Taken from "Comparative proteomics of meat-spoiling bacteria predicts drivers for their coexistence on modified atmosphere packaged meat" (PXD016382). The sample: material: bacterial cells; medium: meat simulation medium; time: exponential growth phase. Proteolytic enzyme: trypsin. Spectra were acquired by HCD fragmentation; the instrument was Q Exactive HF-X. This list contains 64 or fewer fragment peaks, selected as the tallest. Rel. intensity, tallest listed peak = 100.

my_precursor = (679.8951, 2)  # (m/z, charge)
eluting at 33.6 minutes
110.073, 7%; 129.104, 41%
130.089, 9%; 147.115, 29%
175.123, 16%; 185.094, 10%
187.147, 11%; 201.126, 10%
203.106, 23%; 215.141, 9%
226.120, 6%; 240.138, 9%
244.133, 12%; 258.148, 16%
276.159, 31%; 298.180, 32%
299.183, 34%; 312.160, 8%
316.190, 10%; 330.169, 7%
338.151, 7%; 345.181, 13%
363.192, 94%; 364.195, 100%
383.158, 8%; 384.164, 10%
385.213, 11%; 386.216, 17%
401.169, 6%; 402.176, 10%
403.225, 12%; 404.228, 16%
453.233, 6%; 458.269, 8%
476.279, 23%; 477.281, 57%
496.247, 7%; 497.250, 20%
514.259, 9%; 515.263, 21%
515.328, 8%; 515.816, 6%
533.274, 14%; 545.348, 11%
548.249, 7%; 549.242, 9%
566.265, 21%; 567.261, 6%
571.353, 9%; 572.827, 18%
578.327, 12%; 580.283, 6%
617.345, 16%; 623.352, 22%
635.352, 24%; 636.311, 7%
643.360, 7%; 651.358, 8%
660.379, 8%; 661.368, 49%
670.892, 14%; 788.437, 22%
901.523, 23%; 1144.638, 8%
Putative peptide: ITDKLQDELKR
Conf.: 99%
Modifications: none
Calculated monoisotopic mass: 1357.7565 Da
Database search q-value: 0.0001
Protein: Catabolite control protein A (ccpA, A0A1D2KYW2)
Protein positions: 127-137
Order not fixed by the main ion series: E8-K10
Explained peaks:
175.123 y1
545.348 y4
660.379 y5
788.437 y6
901.523 y7
1144.638 y9
572.827 y9(2+)
623.352 y10(2+)
215.141 b2
330.169 b3
458.269 b4
571.353 b5
312.160 b3-H2O
187.147 a2
670.892 parent-H2O(2+)